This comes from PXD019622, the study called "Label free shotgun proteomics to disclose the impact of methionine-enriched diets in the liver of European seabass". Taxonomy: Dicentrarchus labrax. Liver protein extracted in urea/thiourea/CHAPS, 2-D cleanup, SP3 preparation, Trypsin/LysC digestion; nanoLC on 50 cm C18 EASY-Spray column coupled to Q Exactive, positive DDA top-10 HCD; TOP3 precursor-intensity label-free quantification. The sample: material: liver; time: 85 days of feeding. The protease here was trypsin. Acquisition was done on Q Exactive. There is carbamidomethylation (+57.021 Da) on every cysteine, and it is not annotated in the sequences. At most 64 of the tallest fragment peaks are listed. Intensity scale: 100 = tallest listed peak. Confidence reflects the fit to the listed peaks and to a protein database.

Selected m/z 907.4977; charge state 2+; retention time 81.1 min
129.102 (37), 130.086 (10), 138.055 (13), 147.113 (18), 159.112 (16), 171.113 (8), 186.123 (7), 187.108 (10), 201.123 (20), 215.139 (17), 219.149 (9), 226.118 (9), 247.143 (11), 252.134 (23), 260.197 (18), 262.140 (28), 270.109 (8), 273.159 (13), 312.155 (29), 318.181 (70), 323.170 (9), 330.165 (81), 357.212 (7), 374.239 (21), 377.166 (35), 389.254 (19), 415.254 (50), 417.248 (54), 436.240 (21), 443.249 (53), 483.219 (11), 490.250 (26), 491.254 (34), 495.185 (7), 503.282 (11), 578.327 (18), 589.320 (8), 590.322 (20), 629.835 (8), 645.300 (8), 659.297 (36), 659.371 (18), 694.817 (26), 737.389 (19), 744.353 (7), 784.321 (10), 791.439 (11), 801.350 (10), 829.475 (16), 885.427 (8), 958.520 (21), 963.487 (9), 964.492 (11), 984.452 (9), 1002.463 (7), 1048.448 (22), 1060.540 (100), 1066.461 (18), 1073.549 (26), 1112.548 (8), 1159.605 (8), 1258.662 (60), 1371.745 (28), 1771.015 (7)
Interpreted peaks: y1 +K (147.113) | y2 +L (260.197) | y3 +N (374.239) | y4 +E (503.282) | y6 +GV (659.371) | y8 +GL (829.475) | y9 +E (958.520) | y10 +D (1073.549) | y12 +GK (1258.662) | y12++ (629.835) | y13 +I (1371.745) | b2 +IT (215.139) | b3 +D (330.165) | b4 +I (443.249) | y1-H2O (129.102) | y1-NH3 (130.086) | y3-NH3 (357.212) | b3-H2O (312.155) | a4 (415.254)
Best candidate: ITDIIGKDEGLGVENLK 0.99
Modified residues: none; Theoretical neutral mass: 1812.9833 Da; Precursor error: -1.3 ppm; Intensity explained: 39%; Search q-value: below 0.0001; Protein match: acetyl-CoA carboxylase (acaca, A0A8C4HG19); Protein positions: 1864-1880; Stretches of unproven order: I1-T2, G6-K7, G10-L11, G12-V13